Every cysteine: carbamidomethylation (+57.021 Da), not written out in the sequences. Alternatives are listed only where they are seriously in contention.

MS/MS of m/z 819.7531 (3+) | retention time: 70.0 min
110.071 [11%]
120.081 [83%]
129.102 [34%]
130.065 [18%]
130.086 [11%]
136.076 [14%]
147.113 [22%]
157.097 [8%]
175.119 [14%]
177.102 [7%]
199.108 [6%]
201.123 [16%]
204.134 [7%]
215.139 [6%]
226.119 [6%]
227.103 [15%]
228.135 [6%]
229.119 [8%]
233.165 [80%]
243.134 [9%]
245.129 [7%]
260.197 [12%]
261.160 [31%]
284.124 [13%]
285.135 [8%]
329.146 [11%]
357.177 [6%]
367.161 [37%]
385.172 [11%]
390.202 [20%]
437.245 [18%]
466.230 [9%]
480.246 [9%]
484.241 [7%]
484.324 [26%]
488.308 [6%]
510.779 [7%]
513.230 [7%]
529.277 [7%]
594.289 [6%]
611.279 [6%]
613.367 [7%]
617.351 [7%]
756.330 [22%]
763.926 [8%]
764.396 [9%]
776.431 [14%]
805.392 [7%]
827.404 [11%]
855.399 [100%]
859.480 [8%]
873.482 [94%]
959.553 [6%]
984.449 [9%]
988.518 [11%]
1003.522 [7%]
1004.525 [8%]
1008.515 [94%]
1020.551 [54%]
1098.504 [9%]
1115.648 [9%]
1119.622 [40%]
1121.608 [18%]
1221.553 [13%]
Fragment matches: 110.071 [imm H]; 120.081 [imm F]; 136.076 [imm Y]; 175.119 [y1]; 199.108 [internal PE-CO]; 201.123 [internal TV]; 227.103 [internal PE]; 229.119 [internal DI]; 245.129 [internal FP]; 284.124 [internal PEG]; 285.135 [b2]; 385.172 [internal PEGT]; 437.245 [y7++]; 484.241 [internal PEGTV]; 484.324 [y4]; 510.779 [y8++]; 611.279 [b12-H2O++]; 613.367 [y5]; 756.330 [b7]; 776.431 [y6]; 827.404 [a8]; 855.399 [b8]; 873.482 [y7]; 1003.522 [y8-NH3]; 1004.525 [y8-NH3 M+1]; 1020.551 [y8]; 1119.622 [y9]; 1221.553 [b12-H2O]
Best candidate: FHGDIDAVPEGTVVFPYEPLVR (0.90)
Mods: none
Backbone bonds with an ion: 10 of 21
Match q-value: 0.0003

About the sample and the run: enzyme=trypsin. The measurements used Orbitrap Exploris 480 as the mass spectrometer and HCD for fragmentation.